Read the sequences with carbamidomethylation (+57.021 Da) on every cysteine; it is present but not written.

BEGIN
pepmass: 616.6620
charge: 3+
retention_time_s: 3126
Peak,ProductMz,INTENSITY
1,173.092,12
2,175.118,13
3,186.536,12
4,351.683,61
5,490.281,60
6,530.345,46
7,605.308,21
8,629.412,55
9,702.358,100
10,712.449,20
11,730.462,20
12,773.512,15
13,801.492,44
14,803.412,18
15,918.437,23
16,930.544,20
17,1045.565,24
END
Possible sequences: {"RLFLVTAEDTPDALMR": 0.99}
PTMs: none | Bond coverage: 10 of 15
Peak identities: {"internal TA": 173.092, "y1": 175.118, "y6(2+)": 351.683, "y4": 490.281, "b4": 530.345, "y5": 605.308, "b5": 629.412, "y6": 702.358, "b6-H2O": 712.449, "b6": 730.462, "b7": 801.492, "y7": 803.412, "y8": 918.437, "b8": 930.544, "b9": 1045.565}

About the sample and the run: Sampled organism(s): Caulobacter vibrioides. The sample: strain: NA1000 derivative; material: cells; extract: anti-FLAG co-immunoprecipitation after formaldehyde crosslinking. The digesting enzyme was trypsin. The mass spectrometer used was Q Exactive Plus, with HCD as the fragmentation method.